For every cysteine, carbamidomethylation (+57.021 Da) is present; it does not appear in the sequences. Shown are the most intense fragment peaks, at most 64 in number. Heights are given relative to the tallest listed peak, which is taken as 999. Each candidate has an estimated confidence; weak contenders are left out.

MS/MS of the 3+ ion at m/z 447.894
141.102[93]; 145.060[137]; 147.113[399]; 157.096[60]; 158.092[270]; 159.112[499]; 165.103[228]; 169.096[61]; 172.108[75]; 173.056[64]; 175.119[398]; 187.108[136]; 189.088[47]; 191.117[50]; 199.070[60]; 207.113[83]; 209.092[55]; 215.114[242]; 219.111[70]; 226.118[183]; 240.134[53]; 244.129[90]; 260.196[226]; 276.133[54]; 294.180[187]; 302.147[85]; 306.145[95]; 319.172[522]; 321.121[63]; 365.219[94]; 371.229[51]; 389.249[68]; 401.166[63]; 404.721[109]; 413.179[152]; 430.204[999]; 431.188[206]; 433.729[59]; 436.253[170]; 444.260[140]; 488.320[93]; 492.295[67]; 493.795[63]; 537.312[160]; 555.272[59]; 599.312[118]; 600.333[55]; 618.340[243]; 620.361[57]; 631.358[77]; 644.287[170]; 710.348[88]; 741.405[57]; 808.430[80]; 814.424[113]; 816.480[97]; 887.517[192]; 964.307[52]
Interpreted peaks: {"y1 +K": 147.113, "y2 +F": 294.180, "y3 +A": 365.219, "y4 +A": 436.253, "y5 +Y": 599.312, "b2 +DK": 244.129, "b6": 644.287, "b2-18": 226.118}
Interpretation: DKVGEDVYAAFK
Est. probability: 0.99
Lower-ranked matches: none
Chemical formula: C61H92N14O20; Calculated mass: 1340.6612 Da; Intensity explained: 17%; Cleavages seen: 7 of 11; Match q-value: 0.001; From protein: Lysine--tRNA ligase (lysS, Q1LPK6); Precursor neutral mass: 1340.660 Da; Order not shown by the fragments: D1-K2, V3-D6

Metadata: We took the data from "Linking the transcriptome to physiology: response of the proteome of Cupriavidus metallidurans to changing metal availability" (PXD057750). The sample analysed here came from Cupriavidus metallidurans CH34. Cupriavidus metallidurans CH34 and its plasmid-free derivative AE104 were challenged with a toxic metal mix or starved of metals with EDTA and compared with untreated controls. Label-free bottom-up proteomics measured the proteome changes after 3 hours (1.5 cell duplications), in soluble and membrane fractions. The digest was prepared with trypsin. Instrument = Orbitrap Exploris 480; fragmentation = HCD.